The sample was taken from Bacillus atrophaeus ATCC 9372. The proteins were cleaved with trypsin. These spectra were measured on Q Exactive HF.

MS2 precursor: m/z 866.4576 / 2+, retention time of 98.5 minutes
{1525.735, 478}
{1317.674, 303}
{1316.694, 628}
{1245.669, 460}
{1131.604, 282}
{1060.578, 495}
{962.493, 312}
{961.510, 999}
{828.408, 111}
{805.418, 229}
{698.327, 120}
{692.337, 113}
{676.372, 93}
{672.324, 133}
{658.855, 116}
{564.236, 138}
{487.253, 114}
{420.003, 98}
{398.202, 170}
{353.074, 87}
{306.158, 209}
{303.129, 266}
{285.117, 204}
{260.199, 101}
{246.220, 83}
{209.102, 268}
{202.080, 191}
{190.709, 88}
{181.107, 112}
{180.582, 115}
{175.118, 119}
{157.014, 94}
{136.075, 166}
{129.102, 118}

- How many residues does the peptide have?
  A total of 16 residues.

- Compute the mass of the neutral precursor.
  1730.901 Da, the result of (m/z minus 1.00728) times 2.

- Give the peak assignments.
  175.118 = y1, 202.080 = b2, 285.117 = b3-H2O, 303.129 = b3, 306.158 = y2, 398.202 = b4-H2O, 487.253 = b5, 564.236 = y4, 658.855 = y12++, 672.324 = b7, 692.337 = y5, 805.418 = y6, 828.408 = b9, 961.510 = y8, 1060.578 = y9, 1131.604 = y10, 1245.669 = y11, 1316.694 = y12

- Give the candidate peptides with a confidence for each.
  1. SNTLANAVGVLKEEMR (prob. 0.99)

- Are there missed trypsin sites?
  Missed sites: 1, after K12.

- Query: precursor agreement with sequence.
  Using the theoretical m/z of 866.4565, one obtains an error of +1.2 ppm.